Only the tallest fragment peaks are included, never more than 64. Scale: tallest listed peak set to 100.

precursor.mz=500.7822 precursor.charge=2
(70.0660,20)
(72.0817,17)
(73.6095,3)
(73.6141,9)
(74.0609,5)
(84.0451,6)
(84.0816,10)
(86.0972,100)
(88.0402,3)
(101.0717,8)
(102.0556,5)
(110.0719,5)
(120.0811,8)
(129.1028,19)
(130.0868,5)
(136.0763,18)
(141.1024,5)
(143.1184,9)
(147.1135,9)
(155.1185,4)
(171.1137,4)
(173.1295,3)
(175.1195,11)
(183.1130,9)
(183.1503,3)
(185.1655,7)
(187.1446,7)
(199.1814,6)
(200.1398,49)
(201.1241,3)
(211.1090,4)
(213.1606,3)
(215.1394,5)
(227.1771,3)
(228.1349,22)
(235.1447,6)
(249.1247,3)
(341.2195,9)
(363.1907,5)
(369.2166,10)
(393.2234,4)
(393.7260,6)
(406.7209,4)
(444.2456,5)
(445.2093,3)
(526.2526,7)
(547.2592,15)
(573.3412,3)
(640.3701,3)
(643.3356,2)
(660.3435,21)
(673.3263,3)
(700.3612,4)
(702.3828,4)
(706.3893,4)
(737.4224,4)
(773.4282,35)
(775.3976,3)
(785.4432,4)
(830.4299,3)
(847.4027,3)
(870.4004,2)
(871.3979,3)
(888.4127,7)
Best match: NILLSNGNR
Confidence: 90%
Runners-up: none
Modified residues: none
Explained intensity: 49%
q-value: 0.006
Source protein: Neuralized-like protein 4 (Neurl4, Q5NCX5)
Taxon: Mus musculus
Measured neutral mass: 999.550 Da
Residues whose order the peaks leave open: N1-I2, S5-N8
Ions assigned:
(70.0660,20) ?
(72.0817,17) ?
(73.6095,3) ?
(73.6141,9) ?
(74.0609,5) ?
(84.0451,6) ?
(84.0816,10) ?
(86.0972,100) imm. L/I
(88.0402,3) ?
(101.0717,8) ?
(102.0556,5) ?
(110.0719,5) ?
(120.0811,8) ?
(129.1028,19) ?
(130.0868,5) ?
(136.0763,18) ?
(141.1024,5) ?
(143.1184,9) ?
(147.1135,9) ?
(155.1185,4) ?
(171.1137,4) ?
(173.1295,3) int. LS-CO
(175.1195,11) y1
(183.1130,9) int. LS-H2O
(183.1503,3) ?
(185.1655,7) ?
(187.1446,7) ?
(199.1814,6) int. IL-CO
(200.1398,49) a2
(201.1241,3) int. LS
(211.1090,4) b2-NH3
(213.1606,3) ?
(215.1394,5) ?
(227.1771,3) int. IL
(228.1349,22) b2
(235.1447,6) ?
(249.1247,3) ?
(341.2195,9) b3
(363.1907,5) ?
(369.2166,10) ?
(393.2234,4) ?
(393.7260,6) ?
(406.7209,4) ?
(444.2456,5) ?
(445.2093,3) ?
(526.2526,7) ?
(547.2592,15) y5
(573.3412,3) ?
(640.3701,3) ?
(643.3356,2) ?
(660.3435,21) y6
(673.3263,3) ?
(700.3612,4) ?
(702.3828,4) ?
(706.3893,4) ?
(737.4224,4) ?
(773.4282,35) y7
(775.3976,3) ?
(785.4432,4) ?
(830.4299,3) ?
(847.4027,3) ?
(870.4004,2) ?
(871.3979,3) ?
(888.4127,7) ?

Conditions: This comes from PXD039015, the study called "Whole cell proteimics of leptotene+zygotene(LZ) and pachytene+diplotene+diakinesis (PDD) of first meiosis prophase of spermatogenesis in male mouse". Species of origin: Mus musculus. The digestion used trypsin. Note that the data were acquired on Q Exactive Plus with HCD fragmentation.